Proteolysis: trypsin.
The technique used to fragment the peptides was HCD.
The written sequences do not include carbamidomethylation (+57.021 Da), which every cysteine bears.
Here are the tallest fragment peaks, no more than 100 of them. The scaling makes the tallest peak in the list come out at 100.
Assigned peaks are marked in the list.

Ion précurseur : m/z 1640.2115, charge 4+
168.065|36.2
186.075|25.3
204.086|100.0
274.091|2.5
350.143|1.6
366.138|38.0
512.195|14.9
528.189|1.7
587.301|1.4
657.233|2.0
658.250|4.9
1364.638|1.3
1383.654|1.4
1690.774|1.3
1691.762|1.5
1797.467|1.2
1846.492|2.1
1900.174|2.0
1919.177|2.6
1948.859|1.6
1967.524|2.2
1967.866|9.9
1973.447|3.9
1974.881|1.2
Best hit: no reliable match